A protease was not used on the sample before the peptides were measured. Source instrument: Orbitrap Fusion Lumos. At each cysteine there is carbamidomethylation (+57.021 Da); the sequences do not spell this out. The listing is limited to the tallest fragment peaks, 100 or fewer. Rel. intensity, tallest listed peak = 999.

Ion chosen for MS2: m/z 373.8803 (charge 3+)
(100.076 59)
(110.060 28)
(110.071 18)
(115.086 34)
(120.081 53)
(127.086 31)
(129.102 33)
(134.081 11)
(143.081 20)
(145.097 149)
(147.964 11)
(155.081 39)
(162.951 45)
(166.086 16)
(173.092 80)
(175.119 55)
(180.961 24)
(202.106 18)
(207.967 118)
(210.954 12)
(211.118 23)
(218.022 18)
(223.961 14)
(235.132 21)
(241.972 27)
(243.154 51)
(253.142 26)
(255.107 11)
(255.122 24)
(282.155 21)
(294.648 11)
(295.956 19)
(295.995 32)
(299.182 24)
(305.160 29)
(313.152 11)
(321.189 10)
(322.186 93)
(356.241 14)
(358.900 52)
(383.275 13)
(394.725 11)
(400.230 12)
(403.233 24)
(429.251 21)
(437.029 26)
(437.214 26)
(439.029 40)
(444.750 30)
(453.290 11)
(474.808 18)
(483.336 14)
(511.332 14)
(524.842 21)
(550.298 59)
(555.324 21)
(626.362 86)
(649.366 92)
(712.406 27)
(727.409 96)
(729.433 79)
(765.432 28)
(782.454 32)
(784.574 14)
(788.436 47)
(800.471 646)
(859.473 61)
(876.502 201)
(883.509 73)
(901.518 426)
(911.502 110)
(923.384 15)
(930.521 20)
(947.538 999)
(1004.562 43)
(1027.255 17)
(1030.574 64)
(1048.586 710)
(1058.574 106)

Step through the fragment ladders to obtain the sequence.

Precursor: m/z 373.8803; charge: 3+; neutral mass: 1118.619 Da.

y series (read from the C-terminus; start 19.018, water plus a proton):
y1 166.086: +147.068 = F
y2 322.186: +156.100 = R
y3 437.214: +115.028 = D
y4 550.298: +113.084 = L/I
y5 649.366: +99.068 = V
y7 876.502: +227.136 = possibly A + R, or L/I + N, or Q + V
y8 947.538: +71.036 = A
y9 1048.586: +101.048 = T
Gap from the last y ion to MH+: 71.04 = A

These steps get as far as ATA<gap 227.136>VLDRF, leaving the gaps open. Mass does not tell L from I, so L stands for either.

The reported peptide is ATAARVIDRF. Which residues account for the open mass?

Gap 227.136 -> AR (227.138)
Peptide mass: 1118.620 Da (calculated).

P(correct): 0.99
Explained peaks: {"115.09": "int AA-CO", "120.08": "Imm-F", "143.08": "int AA", "145.10": "a2", "155.08": "b2-H2O", "166.09": "y1", "173.09": "b2", "299.18": "int AAR", "305.16": "y2-NH3", "322.19": "y2", "394.73": "y6-NH3^2", "400.23": "int TAAR", "403.23": "y6^2", "437.21": "y3", "550.30": "y4", "649.37": "y5", "788.44": "y6-NH3", "859.47": "y7-NH3", "876.50": "y7", "930.52": "y8-NH3", "947.54": "y8", "1030.57": "y9-H2O", "1048.59": "y9"}